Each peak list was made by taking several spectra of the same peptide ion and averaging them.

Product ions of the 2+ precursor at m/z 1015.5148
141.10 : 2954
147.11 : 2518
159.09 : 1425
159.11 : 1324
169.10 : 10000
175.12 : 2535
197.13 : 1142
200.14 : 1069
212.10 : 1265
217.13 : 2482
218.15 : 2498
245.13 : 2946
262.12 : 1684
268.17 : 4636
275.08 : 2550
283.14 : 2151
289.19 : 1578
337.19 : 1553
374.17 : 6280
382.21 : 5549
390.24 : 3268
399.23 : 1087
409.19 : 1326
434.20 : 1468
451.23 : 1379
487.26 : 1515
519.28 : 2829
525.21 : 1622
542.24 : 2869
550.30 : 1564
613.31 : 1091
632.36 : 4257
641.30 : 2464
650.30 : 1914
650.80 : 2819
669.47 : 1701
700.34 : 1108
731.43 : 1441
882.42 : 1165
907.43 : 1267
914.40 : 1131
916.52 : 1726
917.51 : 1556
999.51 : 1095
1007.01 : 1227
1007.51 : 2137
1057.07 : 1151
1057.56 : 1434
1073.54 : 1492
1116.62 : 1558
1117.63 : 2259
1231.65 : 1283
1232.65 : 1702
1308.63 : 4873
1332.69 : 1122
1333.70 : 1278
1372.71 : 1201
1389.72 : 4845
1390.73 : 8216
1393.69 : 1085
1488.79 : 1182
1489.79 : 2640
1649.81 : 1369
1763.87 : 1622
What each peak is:
* 147.11 = y1
* 218.15 = y2
* 289.19 = y3
* 390.24 = y4
* 519.28 = y5
* 632.36 = y6
* 731.43 = y7
* 916.52 = y9
* 1116.62 = y11
* 1231.65 = y12
* 1332.69 = y13
* 1389.72 = y14
* 1488.79 = y15
* 169.10 = b2
* 268.17 = b3
* 382.21 = b4
* 542.24 = b5
* 641.30 = b6
* 914.40 = b9
* 200.14 = y2-H2O
* 550.30 = y11-NH3²⁺
* 1372.71 = y14-NH3
* 525.21 = b5-NH3
* 141.10 = a2
* 613.31 = a6
* 1007.01 = precursor-NH3²⁺
* 275.08 = NC[+57.0215] internal
* 1007.51 = precursor-NH3²⁺ 13C
* 1232.65 = y12 13C
* 1333.70 = y13 13C
Putative peptide: PAVNC[+57.0215]VGTDSINAVLETAAK 99%
Modified residues: carbamidomethylation on C5
Theoretical neutral mass: 2029.0150 Da
Cleavages seen: 16 of 19
From protein: Fructose-bisphosphate aldolase class 2 (fbaA, P0AB71)
Protein's organism: Escherichia coli

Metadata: The specimen is from Escherichia coli. Which fragmentation method? HCD.